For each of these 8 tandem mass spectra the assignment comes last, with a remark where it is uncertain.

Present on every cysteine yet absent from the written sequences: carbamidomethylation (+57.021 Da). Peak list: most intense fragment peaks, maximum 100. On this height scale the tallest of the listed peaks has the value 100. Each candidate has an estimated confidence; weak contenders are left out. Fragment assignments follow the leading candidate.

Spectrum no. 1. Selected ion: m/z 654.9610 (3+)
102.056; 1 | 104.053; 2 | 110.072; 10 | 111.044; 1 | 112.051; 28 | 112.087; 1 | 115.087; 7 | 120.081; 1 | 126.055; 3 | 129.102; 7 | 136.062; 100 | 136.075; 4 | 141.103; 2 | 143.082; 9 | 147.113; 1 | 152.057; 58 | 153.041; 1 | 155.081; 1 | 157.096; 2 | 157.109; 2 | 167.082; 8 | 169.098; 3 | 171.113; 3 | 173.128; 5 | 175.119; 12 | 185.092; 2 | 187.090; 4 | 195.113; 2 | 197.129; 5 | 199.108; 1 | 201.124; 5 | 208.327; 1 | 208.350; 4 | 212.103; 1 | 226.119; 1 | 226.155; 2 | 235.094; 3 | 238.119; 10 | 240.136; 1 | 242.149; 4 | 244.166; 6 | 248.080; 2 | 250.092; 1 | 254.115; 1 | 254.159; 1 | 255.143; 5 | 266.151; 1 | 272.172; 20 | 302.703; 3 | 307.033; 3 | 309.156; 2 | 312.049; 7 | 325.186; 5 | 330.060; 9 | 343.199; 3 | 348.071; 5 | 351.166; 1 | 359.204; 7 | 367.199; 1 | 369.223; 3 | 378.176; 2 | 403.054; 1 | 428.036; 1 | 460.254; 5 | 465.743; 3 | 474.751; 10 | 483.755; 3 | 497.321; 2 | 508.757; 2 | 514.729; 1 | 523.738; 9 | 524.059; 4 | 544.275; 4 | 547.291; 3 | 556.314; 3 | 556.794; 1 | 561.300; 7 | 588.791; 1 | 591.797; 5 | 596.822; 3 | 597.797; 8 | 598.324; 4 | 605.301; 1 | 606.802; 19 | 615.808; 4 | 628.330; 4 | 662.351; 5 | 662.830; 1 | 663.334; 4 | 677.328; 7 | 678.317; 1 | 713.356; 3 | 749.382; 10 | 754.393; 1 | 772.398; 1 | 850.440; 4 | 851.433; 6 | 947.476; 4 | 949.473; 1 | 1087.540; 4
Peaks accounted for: no assignments
Plausible peptides: unassigned

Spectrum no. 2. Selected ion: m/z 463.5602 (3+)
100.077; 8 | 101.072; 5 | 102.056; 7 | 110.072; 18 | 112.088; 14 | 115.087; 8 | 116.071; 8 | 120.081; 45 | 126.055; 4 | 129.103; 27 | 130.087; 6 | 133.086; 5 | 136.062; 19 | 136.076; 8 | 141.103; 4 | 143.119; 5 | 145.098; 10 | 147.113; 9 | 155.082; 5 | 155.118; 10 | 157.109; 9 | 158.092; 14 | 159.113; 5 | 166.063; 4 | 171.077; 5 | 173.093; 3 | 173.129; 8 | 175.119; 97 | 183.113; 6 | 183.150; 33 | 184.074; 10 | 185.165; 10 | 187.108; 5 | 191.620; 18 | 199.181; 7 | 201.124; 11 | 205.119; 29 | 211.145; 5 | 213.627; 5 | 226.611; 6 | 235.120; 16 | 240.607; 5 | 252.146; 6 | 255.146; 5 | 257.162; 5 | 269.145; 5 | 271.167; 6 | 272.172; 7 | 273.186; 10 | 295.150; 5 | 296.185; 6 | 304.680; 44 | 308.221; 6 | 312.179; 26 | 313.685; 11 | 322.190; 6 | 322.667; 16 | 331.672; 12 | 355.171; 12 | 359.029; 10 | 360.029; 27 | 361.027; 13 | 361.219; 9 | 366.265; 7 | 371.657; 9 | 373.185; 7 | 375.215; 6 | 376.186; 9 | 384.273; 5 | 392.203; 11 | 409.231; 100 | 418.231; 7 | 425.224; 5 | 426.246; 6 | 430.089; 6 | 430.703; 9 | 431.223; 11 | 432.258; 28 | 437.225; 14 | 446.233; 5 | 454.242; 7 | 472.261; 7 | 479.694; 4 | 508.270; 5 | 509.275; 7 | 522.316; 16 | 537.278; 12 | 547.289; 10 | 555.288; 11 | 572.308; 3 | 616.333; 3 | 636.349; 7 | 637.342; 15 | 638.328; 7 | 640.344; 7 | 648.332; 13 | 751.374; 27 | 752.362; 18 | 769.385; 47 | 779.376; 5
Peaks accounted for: 175.119 y1, 312.179 y2, 409.231 y3, 205.119 y3++, 522.316 y4, 637.342 y5, 373.185 b3, 157.109 y1-H2O, 158.092 y1-NH3, 295.150 y2-NH3, 392.203 y3-NH3, 355.171 b3-H2O, 454.242 b4-H2O, 555.288 b5-H3PO4, 769.385 b7-H3PO4, 102.056 a1, 110.072 immonium H, 112.088 immonium R-NH3
Plausible peptides:
  ESRVT(ph)VDLPHR (0.90)
  ES(ph)RVTVDLPHR (0.10)
Too few site-determining ions to place the modification firmly.

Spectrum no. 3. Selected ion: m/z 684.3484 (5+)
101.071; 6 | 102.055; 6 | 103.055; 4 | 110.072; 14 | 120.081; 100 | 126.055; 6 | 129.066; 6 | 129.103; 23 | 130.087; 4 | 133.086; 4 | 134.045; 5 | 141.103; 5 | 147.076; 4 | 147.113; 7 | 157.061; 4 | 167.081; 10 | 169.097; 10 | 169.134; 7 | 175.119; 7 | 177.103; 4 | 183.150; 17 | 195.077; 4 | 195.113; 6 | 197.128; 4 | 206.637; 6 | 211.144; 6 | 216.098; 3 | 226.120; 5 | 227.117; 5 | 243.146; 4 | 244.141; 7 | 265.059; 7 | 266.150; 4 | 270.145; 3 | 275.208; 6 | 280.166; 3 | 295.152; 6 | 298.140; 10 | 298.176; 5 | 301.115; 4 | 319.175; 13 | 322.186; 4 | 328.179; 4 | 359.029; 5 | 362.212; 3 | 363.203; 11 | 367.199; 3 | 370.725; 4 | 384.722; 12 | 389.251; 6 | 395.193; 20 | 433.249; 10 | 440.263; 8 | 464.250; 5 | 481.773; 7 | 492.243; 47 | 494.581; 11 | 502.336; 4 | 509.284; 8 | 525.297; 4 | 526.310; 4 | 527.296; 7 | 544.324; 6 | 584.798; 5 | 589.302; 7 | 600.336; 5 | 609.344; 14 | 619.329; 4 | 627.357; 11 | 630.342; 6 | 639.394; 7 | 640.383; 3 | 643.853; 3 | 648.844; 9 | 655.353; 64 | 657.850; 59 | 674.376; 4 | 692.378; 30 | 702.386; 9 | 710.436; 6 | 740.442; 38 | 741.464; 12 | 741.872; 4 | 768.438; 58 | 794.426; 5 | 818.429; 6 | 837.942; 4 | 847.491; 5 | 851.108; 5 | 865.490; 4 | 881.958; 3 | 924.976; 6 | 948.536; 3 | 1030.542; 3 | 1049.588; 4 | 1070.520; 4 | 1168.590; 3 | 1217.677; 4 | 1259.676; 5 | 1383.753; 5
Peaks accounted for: 147.113 y1, 275.208 y2, 389.251 y3, 502.336 y4, 639.394 y5, 710.436 y6, 847.491 y7, 948.536 y8, 1049.588 y9, 525.297 y9++, 1217.677 y11, 609.344 y11++, 494.581 y13+++, 244.141 b2, 440.263 b4, 527.296 b5, 655.353 b6, 328.179 b6++, 768.438 b7, 384.722 b7++, 865.490 b8, 433.249 b8++, 481.773 b9++, 1259.676 b12, 630.342 b12++, 129.103 y1-H2O, 130.087 y1-NH3, 600.336 y11-H2O++, 643.853 y12-H3PO4++, 1383.753 y13-H3PO4, 692.378 y13-H3PO4++, 794.426 y15-H3PO4++, 837.942 y16-H3PO4++, 924.976 y18-H3PO4++, 1070.520 y20-NH3++, 227.117 b2-NH3, 509.284 b5-H2O, 319.175 b6-H2O++, 627.357 a6, 740.442 a7, 141.103 internal PA-CO, 169.097 internal PA, 169.134 internal PV-CO, 183.150 internal LP-CO, 195.113 internal PP, 197.128 internal PV, 211.144 internal LP, 216.098 internal SQ, 243.146 internal NK, 265.059 internal PS(ph), 266.150 internal PPA, 270.145 internal PAT, 280.166 internal PIS-H2O, 298.140 internal PAE, 298.176 internal PIS, 322.186 internal AHL, 363.203 internal PPPA, 395.193 internal PPAE, 492.243 internal PPPAE, 589.302 internal PPPAEP, 101.071 immonium Q, 102.055 immonium E, 110.072 immonium H, 120.081 immonium F
Plausible peptides:
  SRPVSQLPPPAEPISSSGFPS(ph)PATTHAHLNKK as its M+2 isotope (0.99)

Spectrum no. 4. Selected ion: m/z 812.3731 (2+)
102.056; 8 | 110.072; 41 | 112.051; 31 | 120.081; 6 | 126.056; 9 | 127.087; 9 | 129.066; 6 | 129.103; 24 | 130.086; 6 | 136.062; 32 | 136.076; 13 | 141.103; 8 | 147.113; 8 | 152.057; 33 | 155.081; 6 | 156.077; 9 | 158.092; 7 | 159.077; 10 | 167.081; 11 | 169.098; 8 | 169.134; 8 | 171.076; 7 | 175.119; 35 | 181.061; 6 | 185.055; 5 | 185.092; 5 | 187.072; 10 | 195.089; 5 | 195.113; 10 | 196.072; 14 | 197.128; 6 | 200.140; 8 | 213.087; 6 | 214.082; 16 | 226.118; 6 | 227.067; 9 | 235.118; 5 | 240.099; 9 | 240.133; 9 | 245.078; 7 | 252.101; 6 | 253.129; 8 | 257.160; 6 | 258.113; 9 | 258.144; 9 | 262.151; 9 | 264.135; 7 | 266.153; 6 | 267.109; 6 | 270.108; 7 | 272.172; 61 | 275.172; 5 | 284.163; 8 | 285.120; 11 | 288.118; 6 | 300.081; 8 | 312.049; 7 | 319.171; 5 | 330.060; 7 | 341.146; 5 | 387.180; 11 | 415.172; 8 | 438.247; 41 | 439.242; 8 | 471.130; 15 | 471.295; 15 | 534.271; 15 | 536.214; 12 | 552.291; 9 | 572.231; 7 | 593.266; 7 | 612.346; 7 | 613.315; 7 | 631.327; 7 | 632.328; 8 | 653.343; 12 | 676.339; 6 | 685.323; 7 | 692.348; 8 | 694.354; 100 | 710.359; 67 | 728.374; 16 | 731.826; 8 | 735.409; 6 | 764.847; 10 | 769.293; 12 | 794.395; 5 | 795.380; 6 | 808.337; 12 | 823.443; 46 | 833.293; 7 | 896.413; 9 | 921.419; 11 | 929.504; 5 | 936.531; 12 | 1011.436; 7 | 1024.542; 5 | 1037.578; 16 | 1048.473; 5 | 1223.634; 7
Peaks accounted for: 175.119 y1, 272.172 y2, 808.337 y7, 921.419 y8, 158.092 y1-NH3, 438.247 y4-H3PO4, 552.291 y5-H3PO4, 653.343 y6-H3PO4, 710.359 y7-H3PO4, 823.443 y8-H3PO4, 936.531 y9-H3PO4, 1037.578 y10-H3PO4, 1223.634 y12-H3PO4, 214.082 b3-H2O, 285.120 b4-H2O, 572.231 b7-H2O, 685.323 b8-H2O, 240.099 internal AGE-H2O, 258.113 internal AGE, 270.108 internal GET-H2O, 288.118 internal GET, 102.056 immonium E
Plausible peptides:
  GSSAGETIIGTNPS(ph)PR (0.99)

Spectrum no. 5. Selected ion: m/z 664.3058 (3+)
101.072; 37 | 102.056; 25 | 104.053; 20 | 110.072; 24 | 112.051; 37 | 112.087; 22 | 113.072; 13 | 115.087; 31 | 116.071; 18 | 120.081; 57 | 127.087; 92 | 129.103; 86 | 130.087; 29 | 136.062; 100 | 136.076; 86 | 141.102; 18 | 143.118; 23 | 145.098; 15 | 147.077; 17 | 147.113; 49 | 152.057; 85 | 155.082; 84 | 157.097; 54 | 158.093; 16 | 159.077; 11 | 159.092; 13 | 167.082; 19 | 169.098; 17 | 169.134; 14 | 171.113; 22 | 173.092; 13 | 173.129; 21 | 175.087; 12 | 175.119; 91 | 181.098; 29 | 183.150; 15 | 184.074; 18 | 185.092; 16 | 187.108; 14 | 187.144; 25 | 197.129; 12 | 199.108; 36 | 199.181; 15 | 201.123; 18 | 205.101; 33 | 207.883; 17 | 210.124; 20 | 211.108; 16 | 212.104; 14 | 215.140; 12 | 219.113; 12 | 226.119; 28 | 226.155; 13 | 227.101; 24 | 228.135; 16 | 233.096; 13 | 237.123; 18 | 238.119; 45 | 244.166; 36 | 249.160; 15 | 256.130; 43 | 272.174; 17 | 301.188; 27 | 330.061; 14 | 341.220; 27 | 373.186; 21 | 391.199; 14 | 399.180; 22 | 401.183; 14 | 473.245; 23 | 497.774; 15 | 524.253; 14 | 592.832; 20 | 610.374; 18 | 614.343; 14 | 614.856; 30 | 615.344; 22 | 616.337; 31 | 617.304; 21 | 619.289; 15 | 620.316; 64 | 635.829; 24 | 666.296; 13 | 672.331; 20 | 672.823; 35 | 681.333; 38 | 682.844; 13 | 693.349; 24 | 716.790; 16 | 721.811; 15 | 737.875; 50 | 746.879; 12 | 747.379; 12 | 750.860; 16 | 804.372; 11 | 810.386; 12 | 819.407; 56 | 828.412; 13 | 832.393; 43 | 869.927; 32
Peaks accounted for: 175.119 y1, 473.245 y5, 237.123 y5++, 620.316 y6, 666.296 y12++, 155.082 b2, 256.130 b3, 747.379 b7, 158.093 y1-NH3, 804.372 y8-H3PO4, 524.253 y10-H3PO4++, 617.304 y12-H3PO4++, 681.333 y13-H3PO4++, 721.811 y13-NH3++, 737.875 y14-H3PO4++, 819.407 y15-H3PO4++, 869.927 y16-H3PO4++, 238.119 b3-H2O, 401.183 b4-H2O, 828.412 b8-H2O, 127.087 a2, 228.135 a3, 212.104 internal GGP, 101.072 immonium Q, 112.087 immonium R-NH3, 120.081 immonium F, 136.076 immonium Y
Plausible peptides:
  GPTYIQSVSRS(ph)DFGGPSR (0.65)
  GPTYIQSVS(ph)RSDFGGPSR (0.25)
Too few site-determining ions to place the modification firmly.

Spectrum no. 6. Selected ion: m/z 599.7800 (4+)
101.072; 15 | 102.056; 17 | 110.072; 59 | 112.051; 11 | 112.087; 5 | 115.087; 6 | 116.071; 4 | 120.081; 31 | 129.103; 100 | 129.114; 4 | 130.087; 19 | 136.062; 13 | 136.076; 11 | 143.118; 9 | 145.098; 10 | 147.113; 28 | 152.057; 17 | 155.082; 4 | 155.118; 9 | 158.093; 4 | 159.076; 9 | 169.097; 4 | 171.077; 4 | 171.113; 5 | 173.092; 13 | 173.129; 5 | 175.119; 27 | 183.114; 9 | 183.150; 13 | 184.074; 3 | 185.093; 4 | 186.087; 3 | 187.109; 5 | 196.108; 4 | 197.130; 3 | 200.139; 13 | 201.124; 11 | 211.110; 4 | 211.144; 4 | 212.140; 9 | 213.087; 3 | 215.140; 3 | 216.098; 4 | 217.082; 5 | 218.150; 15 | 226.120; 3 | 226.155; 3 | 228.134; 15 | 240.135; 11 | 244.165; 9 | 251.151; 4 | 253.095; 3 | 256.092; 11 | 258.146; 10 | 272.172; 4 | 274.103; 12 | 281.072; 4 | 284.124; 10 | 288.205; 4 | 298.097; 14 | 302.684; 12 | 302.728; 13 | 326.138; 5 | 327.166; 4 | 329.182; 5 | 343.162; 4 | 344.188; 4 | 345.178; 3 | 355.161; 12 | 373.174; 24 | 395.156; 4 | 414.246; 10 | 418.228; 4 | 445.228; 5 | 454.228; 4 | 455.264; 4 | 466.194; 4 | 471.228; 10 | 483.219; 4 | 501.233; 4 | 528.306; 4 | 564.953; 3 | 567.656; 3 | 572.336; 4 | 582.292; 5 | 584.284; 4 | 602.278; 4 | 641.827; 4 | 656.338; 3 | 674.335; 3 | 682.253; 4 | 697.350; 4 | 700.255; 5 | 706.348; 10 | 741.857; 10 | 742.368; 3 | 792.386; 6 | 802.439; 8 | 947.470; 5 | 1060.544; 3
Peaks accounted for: 147.113 y1, 218.150 y2, 418.228 y4, 674.335 y6, 802.439 y7, 641.827 y11++, 706.348 y12++, 471.228 y12+++, 741.857 y13++, 792.386 y14++, 700.255 b6, 129.103 y1-H2O, 130.087 y1-NH3, 200.139 y2-H2O, 201.124 y2-NH3, 329.182 y3-H2O, 656.338 y6-H2O, 697.350 y12-H2O++, 212.140 b2-H2O, 602.278 b6-H3PO4, 682.253 b6-H2O, 101.072 immonium Q, 102.056 immonium E, 110.072 immonium H, 742.368 y13++ 13C
Plausible peptides:
  KTTS(ph)DSLTAEDDHLKQQAEAK (0.35)
  KT(ph)TSDSLTAEDDHLKQQAEAK (0.25)
  KTTSDS(ph)LTAEDDHLKQQAEAK (0.20)
  KTT(ph)SDSLTAEDDHLKQQAEAK (0.15)
Too few site-determining ions to place the modification firmly.

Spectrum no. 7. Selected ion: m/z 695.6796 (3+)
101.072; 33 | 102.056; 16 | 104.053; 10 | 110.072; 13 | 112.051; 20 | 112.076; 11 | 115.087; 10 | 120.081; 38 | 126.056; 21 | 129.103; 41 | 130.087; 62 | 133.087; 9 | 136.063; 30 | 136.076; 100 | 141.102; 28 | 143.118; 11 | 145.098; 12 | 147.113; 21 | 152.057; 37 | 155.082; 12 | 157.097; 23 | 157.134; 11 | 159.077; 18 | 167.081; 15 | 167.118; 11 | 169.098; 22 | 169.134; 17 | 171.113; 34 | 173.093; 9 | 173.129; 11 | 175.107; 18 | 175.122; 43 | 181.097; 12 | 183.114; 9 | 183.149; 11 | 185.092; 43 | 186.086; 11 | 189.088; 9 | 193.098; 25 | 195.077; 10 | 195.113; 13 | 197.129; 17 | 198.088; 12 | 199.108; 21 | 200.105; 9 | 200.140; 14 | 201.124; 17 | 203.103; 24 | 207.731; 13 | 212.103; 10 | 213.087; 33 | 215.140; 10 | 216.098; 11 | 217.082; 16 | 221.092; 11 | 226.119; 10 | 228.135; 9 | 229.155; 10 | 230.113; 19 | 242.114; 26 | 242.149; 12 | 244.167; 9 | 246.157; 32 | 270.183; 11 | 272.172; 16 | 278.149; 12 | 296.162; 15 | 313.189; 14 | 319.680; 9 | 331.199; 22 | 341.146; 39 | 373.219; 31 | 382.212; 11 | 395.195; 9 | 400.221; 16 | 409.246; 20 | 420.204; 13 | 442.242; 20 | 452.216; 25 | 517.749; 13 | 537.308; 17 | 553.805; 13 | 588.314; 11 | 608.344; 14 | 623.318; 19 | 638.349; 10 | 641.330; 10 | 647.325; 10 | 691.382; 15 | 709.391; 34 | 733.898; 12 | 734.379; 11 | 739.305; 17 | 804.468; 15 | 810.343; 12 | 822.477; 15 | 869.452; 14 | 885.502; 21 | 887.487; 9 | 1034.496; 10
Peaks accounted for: 147.113 y1, 331.199 y3, 739.305 y7, 810.343 y8, 199.108 b2, 296.162 b3, 638.349 b6, 709.391 b7, 822.477 b8, 129.103 y1-H2O, 130.087 y1-NH3, 313.189 y3-H2O, 157.097 y3-H2O++, 400.221 y4-H3PO4, 641.330 y7-H3PO4, 181.097 b2-H2O, 278.149 b3-H2O, 691.382 b7-H2O, 804.468 b8-H2O, 171.113 a2, 226.119 internal AGP, 242.114 internal GPS, 341.146 internal PDQ, 409.246 internal PPTI, 537.308 internal PPTIQ, 608.344 internal PPTIQA, 101.072 immonium Q
Plausible peptides:
  TPPTIQAILPDQAGPSS(ph)PSK (0.80)
  TPPTIQAILPDQAGPS(ph)SPSK (0.10)
Too few site-determining ions to place the modification firmly.

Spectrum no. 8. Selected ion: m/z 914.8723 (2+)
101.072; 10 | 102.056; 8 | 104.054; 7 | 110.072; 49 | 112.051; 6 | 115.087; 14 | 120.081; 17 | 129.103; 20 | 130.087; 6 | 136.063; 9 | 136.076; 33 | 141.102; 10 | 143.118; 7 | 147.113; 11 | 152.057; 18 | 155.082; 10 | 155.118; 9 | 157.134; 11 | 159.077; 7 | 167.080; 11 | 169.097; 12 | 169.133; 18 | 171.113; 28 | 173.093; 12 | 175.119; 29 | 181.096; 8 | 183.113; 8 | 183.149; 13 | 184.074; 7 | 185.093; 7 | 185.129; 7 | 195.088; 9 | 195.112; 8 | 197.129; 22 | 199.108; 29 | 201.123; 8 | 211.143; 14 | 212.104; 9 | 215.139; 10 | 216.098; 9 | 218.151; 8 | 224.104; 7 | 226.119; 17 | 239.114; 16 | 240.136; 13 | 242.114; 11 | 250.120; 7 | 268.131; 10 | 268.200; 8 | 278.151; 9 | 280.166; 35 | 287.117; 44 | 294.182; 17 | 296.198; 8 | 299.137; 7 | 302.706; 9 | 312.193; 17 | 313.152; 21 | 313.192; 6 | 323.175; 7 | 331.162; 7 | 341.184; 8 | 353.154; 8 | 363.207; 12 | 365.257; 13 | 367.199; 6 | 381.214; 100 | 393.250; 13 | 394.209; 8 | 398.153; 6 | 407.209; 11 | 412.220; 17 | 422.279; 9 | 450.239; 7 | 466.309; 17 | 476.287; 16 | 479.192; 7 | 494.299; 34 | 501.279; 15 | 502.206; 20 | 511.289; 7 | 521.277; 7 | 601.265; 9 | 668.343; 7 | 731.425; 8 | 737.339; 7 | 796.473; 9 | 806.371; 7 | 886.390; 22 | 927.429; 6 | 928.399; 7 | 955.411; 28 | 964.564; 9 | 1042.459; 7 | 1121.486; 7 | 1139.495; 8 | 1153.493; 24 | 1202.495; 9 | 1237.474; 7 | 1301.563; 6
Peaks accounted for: 287.117 y2, 502.206 y4, 886.390 y8, 1237.474 y11, 199.108 b2, 312.193 b3, 479.192 b4, 398.153 y3-NH3, 955.411 y9-H3PO4, 1042.459 y10-H3PO4, 1139.495 y11-H3PO4, 181.096 b2-H2O, 294.182 b3-H2O, 381.214 b4-H3PO4, 494.299 b5-H3PO4, 171.113 a2, 353.154 internal SQH, 101.072 immonium Q, 104.054 immonium M, 110.072 immonium H, 313.192 b3 13C
Plausible peptides:
  TPLS(ph)IPSS(ph)PGMVSQHM (0.90)
  TPLS(ph)IPS(ph)SPGMVSQHM (0.05)
Too few site-determining ions to place the modification firmly.

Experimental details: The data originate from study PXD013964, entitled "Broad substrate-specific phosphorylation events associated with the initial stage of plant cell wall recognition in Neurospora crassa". Sampled organism(s): Neurospora crassa. Recorded on Q Exactive.